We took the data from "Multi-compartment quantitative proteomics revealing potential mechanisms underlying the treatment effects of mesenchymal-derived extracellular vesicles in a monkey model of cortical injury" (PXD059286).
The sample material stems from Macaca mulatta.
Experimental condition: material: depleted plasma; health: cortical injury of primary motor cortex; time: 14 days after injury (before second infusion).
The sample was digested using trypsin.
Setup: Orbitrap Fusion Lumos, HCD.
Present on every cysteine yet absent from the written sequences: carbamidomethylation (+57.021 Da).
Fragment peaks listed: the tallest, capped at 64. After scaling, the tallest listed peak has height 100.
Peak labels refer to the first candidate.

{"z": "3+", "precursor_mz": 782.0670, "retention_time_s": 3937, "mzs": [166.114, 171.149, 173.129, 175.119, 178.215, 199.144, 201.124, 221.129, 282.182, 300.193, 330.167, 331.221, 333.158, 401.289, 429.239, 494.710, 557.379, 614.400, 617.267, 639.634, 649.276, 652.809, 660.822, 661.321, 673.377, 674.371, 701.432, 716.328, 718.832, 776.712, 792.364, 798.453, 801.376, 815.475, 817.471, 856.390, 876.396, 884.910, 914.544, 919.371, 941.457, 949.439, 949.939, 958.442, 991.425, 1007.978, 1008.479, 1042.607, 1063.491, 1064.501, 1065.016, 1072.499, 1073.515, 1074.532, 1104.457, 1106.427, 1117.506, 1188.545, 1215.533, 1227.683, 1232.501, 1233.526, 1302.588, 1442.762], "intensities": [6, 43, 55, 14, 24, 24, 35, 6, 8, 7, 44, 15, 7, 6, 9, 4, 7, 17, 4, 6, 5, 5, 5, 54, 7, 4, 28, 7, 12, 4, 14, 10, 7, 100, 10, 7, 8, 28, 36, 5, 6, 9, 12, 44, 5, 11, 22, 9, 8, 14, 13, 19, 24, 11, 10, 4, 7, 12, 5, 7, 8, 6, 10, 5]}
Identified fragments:
- 171.149: a2
- 173.129: int VT-CO
- 175.119: y1
- 199.144: b2
- 201.124: int VT
- 282.182: b3-H2O
- 300.193: b3
- 401.289: y3
- 557.379: y5
- 614.400: y6
- 701.432: y7
- 798.453: y8-NH3
- 801.376: b7
- 815.475: y8
- 914.544: y9
- 1042.607: y10
- 1065.016: y20-NH3++
- 1117.506: b10
- 1188.545: b11
- 1227.683: y12
- 1302.588: b12
- 1442.762: y14
Peptide call: VVTFCGHTSQANQVNSGGVLLR, 99%
Molecular formula: C99H162N32O32S; Bond coverage: 14 of 21; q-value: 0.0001; Species: Macaca mulatta